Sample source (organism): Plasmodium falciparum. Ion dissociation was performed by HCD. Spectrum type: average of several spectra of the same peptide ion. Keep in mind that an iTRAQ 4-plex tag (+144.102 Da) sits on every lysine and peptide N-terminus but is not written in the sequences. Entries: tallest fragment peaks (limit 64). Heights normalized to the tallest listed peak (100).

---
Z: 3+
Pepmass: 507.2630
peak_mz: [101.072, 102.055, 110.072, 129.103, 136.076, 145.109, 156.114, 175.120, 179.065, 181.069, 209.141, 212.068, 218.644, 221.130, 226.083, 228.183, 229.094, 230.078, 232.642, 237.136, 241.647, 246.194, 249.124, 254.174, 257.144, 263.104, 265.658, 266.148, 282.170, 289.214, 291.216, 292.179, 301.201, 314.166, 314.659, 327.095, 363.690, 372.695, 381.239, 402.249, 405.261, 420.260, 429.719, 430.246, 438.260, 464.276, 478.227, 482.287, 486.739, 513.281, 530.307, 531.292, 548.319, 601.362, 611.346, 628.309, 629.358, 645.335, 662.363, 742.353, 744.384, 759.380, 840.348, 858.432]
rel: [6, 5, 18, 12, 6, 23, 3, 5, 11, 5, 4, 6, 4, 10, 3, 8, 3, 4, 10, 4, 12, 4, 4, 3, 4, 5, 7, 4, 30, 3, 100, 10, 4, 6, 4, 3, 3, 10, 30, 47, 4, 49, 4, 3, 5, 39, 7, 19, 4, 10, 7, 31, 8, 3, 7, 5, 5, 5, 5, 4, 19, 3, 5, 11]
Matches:
* HVTFDNNQEK - 99%
Explained intensity: 79%; Order taken from the database: none
Fragment matches: 101.072 [Imm-Q], 102.055 [Imm-E], 110.072 [Imm-H], 145.109 [whole tag], 221.130 [int(TF-CO)], 229.094 [int(NN)], 230.078 [int(DN)], 232.642 [b3-H2O++], 241.647 [b3++], 249.124 [int(TF)], 254.174 [a1], 263.104 [int(FD)], 265.658 [y3-H2O++], 266.148 [y3-NH3++], 282.170 [b1], 291.216 [y1], 363.690 [b5-H2O++], 372.695 [b5++], 381.239 [b2], 402.249 [y2-H2O], 420.260 [y2], 429.719 [b6++], 464.276 [b3-H2O], 478.227 [b7-NH3++], 482.287 [b3], 486.739 [b7++], 530.307 [y3-H2O], 531.292 [y3-NH3], 548.319 [y3], 601.362 [a4], 611.346 [b4-H2O], 629.358 [b4], 645.335 [y4-NH3], 662.363 [y4], 744.384 [b5], 759.380 [y5-NH3], 858.432 [b6]